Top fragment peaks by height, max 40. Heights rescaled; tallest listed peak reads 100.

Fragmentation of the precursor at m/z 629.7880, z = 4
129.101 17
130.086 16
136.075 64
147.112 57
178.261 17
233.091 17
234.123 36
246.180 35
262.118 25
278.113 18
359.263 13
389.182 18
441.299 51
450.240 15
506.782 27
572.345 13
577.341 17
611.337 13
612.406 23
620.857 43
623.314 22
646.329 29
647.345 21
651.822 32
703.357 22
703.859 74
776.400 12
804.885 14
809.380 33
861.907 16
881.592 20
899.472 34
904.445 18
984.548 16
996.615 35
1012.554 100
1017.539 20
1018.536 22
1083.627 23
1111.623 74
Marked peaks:
| m/z | ion |
|---|---|
| 136.075 | imm(Y) |
| 611.337 | b5 |
| 623.314 | y5 |
| 651.822 | b11 2+ |
| 809.380 | y7 |
Call: RAFVHWYVGEGM(+15.99)EEGEFTEAR
Estimated confidence: 0.60
Alternative assignments: none found
Precursor neutral mass: 2515.123 Da

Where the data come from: Sample conditions: organism: Saccharomyces cerevisiae. Digest: trypsin. Fragmented using HCD.